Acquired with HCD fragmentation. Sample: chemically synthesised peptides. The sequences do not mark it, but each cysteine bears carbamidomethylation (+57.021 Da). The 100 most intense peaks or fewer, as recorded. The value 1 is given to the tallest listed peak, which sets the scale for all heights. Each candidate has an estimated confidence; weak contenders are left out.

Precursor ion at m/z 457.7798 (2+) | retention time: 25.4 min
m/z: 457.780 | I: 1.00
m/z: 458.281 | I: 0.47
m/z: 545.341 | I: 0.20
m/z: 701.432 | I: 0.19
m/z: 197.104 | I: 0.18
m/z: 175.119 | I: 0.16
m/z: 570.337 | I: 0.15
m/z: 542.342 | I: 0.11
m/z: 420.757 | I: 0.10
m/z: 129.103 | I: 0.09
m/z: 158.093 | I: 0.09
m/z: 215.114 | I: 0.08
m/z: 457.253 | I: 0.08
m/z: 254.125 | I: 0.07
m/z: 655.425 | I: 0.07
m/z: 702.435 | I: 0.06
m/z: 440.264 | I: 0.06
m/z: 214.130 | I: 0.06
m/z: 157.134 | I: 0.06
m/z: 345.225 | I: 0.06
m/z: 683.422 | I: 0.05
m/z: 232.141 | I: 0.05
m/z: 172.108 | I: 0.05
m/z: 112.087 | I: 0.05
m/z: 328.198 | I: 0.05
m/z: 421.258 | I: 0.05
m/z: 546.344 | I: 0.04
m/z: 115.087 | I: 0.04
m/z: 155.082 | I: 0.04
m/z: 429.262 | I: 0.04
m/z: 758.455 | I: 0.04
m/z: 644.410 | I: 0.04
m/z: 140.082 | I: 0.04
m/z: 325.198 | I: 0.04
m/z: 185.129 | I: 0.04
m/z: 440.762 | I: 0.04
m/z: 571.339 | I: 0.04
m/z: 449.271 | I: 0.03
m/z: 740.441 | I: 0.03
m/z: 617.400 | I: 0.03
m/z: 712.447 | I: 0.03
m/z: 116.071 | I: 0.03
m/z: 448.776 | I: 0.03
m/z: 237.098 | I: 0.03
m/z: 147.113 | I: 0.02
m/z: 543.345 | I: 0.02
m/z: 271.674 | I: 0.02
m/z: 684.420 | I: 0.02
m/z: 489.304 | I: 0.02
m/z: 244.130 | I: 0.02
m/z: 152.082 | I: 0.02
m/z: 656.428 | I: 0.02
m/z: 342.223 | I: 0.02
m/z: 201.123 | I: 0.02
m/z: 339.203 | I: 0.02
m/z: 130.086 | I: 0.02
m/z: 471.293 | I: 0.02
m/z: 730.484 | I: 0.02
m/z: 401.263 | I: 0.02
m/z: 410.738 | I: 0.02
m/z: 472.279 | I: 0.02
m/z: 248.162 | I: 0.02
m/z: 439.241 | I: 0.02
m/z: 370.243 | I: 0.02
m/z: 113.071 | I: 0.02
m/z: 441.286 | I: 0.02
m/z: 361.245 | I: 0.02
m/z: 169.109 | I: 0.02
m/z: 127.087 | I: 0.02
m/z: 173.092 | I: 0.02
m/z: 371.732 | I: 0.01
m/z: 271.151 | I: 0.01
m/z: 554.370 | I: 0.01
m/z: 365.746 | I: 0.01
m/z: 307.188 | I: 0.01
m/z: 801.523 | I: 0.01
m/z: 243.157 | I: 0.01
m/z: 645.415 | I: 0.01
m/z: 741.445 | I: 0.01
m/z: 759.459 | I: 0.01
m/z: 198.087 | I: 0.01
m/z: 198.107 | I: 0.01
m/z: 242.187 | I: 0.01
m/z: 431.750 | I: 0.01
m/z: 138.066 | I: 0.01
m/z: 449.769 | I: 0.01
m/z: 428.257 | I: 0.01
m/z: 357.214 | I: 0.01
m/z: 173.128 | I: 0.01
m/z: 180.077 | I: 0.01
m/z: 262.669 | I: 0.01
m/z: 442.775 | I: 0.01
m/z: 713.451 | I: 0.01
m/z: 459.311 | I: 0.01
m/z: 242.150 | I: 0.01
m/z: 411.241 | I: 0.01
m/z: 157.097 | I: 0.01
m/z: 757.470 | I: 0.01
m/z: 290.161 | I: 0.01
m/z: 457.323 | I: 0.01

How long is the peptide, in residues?
The peptide is 9 residues long.

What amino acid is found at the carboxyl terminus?
Arginine, R.

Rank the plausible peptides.
GRGVSLLGR [high, 99%]

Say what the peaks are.
175.119 (y(1)), 232.141 (y(2)), 345.225 (y(3)), 545.341 (y(5)), 644.410 (y(6)), 701.432 (y(7)), 214.130 (b(2)), 271.151 (b(3)), 570.337 (b(6)), 683.422 (b(7)), 740.441 (b(8)), 158.093 (y(1)-NH3), 215.114 (y(2)-NH3), 328.198 (y(3)-NH3), 441.286 (y(4)-NH3), 420.757 (y(8)-NH3++), 197.104 (b(2)-NH3), 254.125 (b(3)-NH3), 439.241 (b(5)-H2O), 243.157 (a(3)), 542.342 (a(6)), 655.425 (a(7)), 712.447 (a(8)), 448.776 (precursor-H2O++), 449.271 (precursor-NH3++), 457.780 (precursor++), 129.103 (internal GV-CO), 157.097 (internal GV), 173.128 (internal SL-CO), 201.123 (internal SL), 244.130 (internal GVS), 357.214 (internal GVSL), 112.087 (Imm-R-NH3), 198.107 (b(2)-NH3 iso1), 421.258 (y(8)-NH3++ iso1), 449.769 (precursor-NH3++ iso1), 458.281 (precursor++ iso1), 543.345 (a(6) iso1), 546.344 (y(5) iso1), 571.339 (b(6) iso1), 645.415 (y(6) iso1), 656.428 (a(7) iso1), 684.420 (b(7) iso1), 702.435 (y(7) iso1), 713.451 (a(8) iso1), 741.445 (b(8) iso1)

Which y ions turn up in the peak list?
y1, y2, y3, y5, y6 and y7.